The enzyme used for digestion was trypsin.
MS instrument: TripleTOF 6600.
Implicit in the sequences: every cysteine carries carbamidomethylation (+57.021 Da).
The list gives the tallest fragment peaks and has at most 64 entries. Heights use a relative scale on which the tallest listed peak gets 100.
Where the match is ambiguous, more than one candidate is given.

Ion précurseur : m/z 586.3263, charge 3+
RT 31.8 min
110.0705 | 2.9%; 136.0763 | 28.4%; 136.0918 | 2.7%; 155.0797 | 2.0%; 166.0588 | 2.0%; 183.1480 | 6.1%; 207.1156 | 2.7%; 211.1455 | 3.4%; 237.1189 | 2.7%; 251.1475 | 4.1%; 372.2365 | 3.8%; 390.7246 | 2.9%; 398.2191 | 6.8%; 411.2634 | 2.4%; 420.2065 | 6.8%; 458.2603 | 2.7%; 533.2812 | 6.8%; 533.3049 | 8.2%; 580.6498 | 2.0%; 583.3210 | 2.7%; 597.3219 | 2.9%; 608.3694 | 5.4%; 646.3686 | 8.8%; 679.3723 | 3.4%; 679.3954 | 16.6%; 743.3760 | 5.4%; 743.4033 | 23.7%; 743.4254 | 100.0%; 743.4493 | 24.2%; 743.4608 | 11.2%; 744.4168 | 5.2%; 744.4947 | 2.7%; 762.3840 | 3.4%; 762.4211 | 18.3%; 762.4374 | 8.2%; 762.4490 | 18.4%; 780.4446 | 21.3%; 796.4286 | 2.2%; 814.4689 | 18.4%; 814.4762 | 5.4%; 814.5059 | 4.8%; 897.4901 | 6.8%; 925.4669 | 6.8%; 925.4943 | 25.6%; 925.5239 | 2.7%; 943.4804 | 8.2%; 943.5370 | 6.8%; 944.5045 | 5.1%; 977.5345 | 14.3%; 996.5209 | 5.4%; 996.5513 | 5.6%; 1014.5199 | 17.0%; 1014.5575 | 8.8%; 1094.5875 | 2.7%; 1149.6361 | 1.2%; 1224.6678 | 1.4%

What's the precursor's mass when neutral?
Multiplying (m/z − 1.00728) by 3 gives a neutral mass of 1755.957 Da.

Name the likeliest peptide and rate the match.
IHFPLATYAPIISADK 99%

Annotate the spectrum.
- y4+, 420.21
- y5+, 533.28
- y6+, 646.37
- y7+, 743.43
- y8+, 814.47
- y9+, 977.53
- y11+, 1149.64
- b2+, 251.15
- b3+, 398.22
- b5+, 608.37
- b6+, 679.40
- b7+, 780.44
- b7++, 390.72
- b8+, 943.48
- b9+, 1014.56
- b11+, 1224.67
- y8-H2O+, 796.43
- b7-H2O+, 762.44
- b8-H2O+, 925.49
- b9-H2O+, 996.52
- precursor-NH3+++, 580.65
- PL-CO internal, 183.15
- PL internal, 211.15
- PIIS internal, 411.26
- PIISAD internal, 597.32
- imm H, 110.07
- imm Y, 136.08
- y7+ iso1, 744.42

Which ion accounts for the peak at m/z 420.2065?
m/z 420.2065 is y4+: the last 4 residues (SADK), charge 1+.

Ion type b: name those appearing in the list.
b2, b3, b5, b6, b7, b8, b9 and b11.